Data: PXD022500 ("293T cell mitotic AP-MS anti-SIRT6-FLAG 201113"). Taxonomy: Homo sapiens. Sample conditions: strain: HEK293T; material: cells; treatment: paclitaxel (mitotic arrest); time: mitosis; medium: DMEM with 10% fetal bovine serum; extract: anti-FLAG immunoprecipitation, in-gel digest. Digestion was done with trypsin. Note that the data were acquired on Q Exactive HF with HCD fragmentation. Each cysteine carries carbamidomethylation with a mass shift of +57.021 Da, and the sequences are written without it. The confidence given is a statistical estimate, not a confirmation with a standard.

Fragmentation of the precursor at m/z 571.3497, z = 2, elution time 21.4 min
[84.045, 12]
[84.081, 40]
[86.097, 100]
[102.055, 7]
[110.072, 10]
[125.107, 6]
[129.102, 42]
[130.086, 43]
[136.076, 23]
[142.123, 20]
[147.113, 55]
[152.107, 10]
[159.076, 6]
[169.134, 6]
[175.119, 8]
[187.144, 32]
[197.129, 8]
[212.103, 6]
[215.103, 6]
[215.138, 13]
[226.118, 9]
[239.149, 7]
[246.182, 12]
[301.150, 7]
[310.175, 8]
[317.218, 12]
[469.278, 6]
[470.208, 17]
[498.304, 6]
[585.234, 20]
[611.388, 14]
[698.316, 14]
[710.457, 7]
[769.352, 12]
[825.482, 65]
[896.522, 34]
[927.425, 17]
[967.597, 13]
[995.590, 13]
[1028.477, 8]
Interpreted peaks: 147.113 is y1; 246.182 is y2; 317.218 is y3; 498.304 is b4; 611.388 is b5; 710.457 is b6; 825.482 is b7; 896.522 is b8; 995.590 is b9; 129.102 is y1-H2O; 130.086 is y1-NH3; 239.149 is b2-NH3; 967.597 is a9; 215.103 is internal VD; 84.045 is imm. E-H2O; 84.081 is imm. K-NH3; 86.097 is imm. L/I; 102.055 is imm. E
Call: VREIIVDAVK
Posterior probability: 99%
Molecular formula: C51H92N14O15
Calculated mass: 1140.6867 Da
Matched intensity: 65%
Bonds covered: 6 of 9
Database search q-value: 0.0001
Precursor neutral mass: 1140.685 Da